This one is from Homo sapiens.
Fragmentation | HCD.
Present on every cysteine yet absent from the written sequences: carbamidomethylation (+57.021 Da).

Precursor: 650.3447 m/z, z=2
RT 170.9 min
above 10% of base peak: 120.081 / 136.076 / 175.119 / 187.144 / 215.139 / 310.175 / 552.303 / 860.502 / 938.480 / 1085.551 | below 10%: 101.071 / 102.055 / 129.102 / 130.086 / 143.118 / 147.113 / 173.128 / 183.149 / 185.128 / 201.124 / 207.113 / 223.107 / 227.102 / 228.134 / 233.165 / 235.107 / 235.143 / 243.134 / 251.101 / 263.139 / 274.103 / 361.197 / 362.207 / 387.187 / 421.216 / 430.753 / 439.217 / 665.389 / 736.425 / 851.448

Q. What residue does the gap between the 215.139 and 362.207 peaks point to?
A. The interval measures 147.068 and matches phenylalanine (F), residue mass 147.068.

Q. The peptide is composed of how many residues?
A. 11 residues long.

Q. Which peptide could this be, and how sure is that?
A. TLFSDAILEYK
Match probability: 99%

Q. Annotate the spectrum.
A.
* 102.06 = immonium E
* 120.08 = immonium F
* 129.10 = y1-H2O
* 130.09 = y1-NH3
* 136.08 = immonium Y
* 147.11 = y1
* 185.13 = internal AI
* 187.14 = a2
* 207.11 = internal FS-CO
* 215.14 = b2
* 235.11 = internal FS
* 243.13 = internal LE
* 274.10 = internal SDA
* 310.18 = y2
* 362.21 = b3
* 387.19 = internal SDAI
* 439.22 = y3
* 552.30 = y4
* 665.39 = y5
* 736.43 = y6
* 851.45 = y7
* 938.48 = y8
* 1085.55 = y9

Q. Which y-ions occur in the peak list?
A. y1, y2, y3, y4, y5, y6, y7, y8 and y9.

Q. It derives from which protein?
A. Inactive ubiquitin thioesterase OTULINL (OTULINL, Q9NUU6), residues 228 to 238.

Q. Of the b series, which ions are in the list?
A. b2 and b3.